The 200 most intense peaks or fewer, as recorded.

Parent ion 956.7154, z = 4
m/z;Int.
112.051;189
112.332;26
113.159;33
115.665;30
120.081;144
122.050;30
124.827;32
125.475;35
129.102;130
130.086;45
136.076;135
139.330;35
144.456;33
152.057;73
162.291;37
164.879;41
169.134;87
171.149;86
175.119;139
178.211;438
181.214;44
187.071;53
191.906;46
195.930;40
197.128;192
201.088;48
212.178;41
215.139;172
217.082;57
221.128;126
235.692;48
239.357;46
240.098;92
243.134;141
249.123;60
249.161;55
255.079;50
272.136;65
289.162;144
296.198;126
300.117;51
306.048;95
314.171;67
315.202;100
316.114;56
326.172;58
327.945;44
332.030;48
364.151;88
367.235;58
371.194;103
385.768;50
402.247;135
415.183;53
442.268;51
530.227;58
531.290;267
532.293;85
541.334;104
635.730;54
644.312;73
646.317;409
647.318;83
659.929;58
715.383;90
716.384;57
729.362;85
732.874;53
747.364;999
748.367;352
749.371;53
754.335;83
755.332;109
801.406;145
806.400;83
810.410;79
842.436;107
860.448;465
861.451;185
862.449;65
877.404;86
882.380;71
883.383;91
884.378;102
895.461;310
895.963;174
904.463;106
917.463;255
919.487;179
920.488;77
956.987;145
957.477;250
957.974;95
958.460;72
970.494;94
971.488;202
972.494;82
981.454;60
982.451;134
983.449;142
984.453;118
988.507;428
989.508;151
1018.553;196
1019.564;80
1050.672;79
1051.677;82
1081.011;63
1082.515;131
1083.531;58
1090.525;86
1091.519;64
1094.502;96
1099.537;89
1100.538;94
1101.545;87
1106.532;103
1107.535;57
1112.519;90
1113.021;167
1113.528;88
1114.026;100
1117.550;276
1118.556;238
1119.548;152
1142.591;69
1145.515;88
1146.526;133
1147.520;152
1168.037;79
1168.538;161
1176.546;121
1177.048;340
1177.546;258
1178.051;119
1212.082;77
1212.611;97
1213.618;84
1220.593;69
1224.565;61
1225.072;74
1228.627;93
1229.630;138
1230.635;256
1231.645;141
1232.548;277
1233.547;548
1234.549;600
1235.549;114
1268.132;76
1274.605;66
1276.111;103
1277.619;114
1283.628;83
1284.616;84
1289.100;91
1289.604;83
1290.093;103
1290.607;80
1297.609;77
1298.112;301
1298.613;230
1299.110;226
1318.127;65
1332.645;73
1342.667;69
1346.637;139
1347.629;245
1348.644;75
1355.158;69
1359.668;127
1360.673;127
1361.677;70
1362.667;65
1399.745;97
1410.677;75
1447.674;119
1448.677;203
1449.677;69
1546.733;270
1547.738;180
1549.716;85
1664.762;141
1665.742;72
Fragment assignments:
136.076 → immonium Y
175.119 → y1
272.136 → y2-NH3
289.162 → y2
314.171 → int(ELA)
371.194 → int(QIE)
402.247 → y3
442.268 → int(KELA)
531.290 → y4
532.293 → y4 13C
646.317 → y5
647.318 → y5 13C
747.364 → y6
748.367 → y6 13C
749.371 → y6 13C2
801.406 → y21+++
860.448 → y7
861.451 → y7 13C
862.449 → y7 13C2
970.494 → y8-H2O
971.488 → y8-NH3
972.494 → y8-NH3 13C
988.507 → y8
989.508 → y8 13C
1099.537 → y9-H2O
1100.538 → y9-H2O 13C
1101.545 → y9-H2O 13C2
1112.519 → b21++
1113.021 → b21++ 13C
1113.528 → b21++ 13C2
1114.026 → b21++ 13C3
1117.550 → y9
1118.556 → y9 13C
1119.548 → y9 13C2
1168.037 → b22-NH3++
1168.538 → b22-NH3++ 13C
1176.546 → b22++
1224.565 → b23-NH3++
1225.072 → b23-NH3++ 13C
1230.635 → y10
1231.645 → y10 13C
1274.605 → y22-NH3++
1289.100 → b24-NH3++
1289.604 → b24-NH3++ 13C
1290.093 → b24-NH3++ 13C2
1290.607 → b24-NH3++ 13C3
1297.609 → b24++
1359.668 → y11
1360.673 → y11 13C
1361.677 → y11 13C2
1362.667 → y11 13C3
1410.677 → y25-H2O++
1546.733 → y28-H2O++
Best match: [+42.0106]-MKELAVQSGN[+0.9840]GTYSDADRGSIQIEIEQLTDEINR
Probability correct: 0.80
Lower-ranked matches: [+42.0106]-MKELAVQSGNGTYSDADRGSIQ[+0.9840]IEIEQLTDEINR, probability 0.10; [+42.0106]-MKELAVQ[+0.9840]SGNGTYSDADRGSIQIEIEQLTDEINR, probability 0.05
The fragments leave the site open.
Precursor neutral mass: 3822.832 Da

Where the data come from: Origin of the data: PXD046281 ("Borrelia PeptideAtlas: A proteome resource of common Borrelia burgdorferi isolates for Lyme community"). Sample source (organism): Borreliella burgdorferi. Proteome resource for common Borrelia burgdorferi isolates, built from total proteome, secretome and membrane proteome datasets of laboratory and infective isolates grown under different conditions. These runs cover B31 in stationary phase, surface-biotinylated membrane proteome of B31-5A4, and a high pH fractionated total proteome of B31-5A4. Conditions of this sample: run type: fraction series; strain: B31-5A4; extract: total proteome, high pH reversed-phase fractionation; fraction: fraction 1.